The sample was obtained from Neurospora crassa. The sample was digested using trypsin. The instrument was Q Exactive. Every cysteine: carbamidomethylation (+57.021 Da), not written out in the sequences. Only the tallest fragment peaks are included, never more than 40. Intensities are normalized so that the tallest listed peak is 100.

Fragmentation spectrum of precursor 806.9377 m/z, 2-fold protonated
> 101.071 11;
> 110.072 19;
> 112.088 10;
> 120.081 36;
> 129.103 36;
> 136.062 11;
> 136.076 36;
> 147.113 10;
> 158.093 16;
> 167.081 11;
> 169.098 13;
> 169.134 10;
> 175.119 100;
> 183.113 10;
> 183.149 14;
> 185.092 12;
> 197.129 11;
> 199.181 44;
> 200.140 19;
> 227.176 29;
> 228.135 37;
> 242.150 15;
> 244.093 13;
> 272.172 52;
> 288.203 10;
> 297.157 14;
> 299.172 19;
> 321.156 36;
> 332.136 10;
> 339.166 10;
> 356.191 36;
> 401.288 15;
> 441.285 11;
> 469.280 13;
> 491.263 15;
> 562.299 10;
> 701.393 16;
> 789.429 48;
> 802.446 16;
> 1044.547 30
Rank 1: LLENVNQTGQDILR
Match probability: 0.99
Alternative assignments: none in contention
Molecular formula: C68H117N21O24 | Monoisotopic mass: 1611.8580 Da | Precursor error: +1.7 ppm | Bonds covered: 7 of 13 | From protein: 2-oxoglutarate reductase (NCU01439, Q7RWH3) | Position in protein: 61-74 | Organism: Neurospora crassa | Neutral mass: 1611.861 Da | Specificity: one end was not made by the enzyme | Residues whose order the peaks leave open: E3-V5, N6-Q7, G9-D11
Fragment ions:
175.119  y1
288.203  y2
401.288  y3
701.393  y6
802.446  y7
1044.547  y9
227.176  b2
158.093  y1-17
199.181  a2
101.071  Imm-Q
112.088  Imm-R-17